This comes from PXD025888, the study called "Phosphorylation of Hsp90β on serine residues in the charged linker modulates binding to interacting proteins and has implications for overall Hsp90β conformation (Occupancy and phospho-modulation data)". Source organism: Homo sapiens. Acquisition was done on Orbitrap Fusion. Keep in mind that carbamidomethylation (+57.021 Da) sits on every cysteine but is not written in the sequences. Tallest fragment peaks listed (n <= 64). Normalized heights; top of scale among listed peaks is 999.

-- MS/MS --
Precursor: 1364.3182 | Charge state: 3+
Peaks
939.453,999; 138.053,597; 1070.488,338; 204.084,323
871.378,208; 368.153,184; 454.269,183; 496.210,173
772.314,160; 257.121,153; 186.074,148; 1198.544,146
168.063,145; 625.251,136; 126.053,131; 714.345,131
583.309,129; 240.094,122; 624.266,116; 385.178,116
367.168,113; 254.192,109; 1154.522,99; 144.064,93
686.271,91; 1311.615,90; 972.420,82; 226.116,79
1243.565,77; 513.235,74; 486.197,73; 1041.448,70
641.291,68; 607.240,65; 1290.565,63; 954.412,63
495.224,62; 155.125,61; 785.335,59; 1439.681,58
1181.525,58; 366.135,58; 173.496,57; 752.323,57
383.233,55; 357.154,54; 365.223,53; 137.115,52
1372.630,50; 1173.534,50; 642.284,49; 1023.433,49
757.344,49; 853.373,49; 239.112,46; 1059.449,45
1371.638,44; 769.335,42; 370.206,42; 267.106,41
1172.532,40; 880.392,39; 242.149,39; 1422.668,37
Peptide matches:
1. TQHEEFVTSLAQQQQQQQQQQQQLQMPQMEAEVK[Label:13C(6)15N(2)] (very strong, 99%)
Formula: C164[13C]6H272N50[15N]2O61S2 | Intensity explained: 67% | Cleavages seen: 21 of 33 | Species: Homo sapiens | Measured neutral mass: 4089.933 Da
What each peak is: 155.125 is y1, 254.192 is y2, 383.233 is y3, 454.269 is y4, 583.309 is y5, 714.345 is y6, 939.453 is y8, 1070.488 is y9, 1198.544 is y10, 1311.615 is y11, 1439.681 is y12, 367.168 is b3, 496.210 is b4, 625.251 is b5, 772.314 is b6, 871.378 is b7, 972.420 is b8, 1059.449 is b9, 1172.532 is b10, 1243.565 is b11, 1371.638 is b12, 137.115 is y1-H2O, 365.223 is y3-H2O, 1181.525 is y10-NH3, 1422.668 is y12-NH3, 240.094 is b4-NH3^2, 607.240 is b5-H2O, 853.373 is b7-H2O, 954.412 is b8-H2O, 1041.448 is b9-H2O, 1154.522 is b10-H2O, 226.116 is int PQ, 239.112 is int HE-CO, 242.149 is int QL, 257.121 is int QQ, 267.106 is int HE, 357.154 is int QMP, 370.206 is int QQL, 385.178 is int QQQ, 486.197 is int PQME, 513.235 is int QQQQ, 686.271 is int PQMEAE, 1173.534 is b10 iso1, 1372.630 is b12 iso1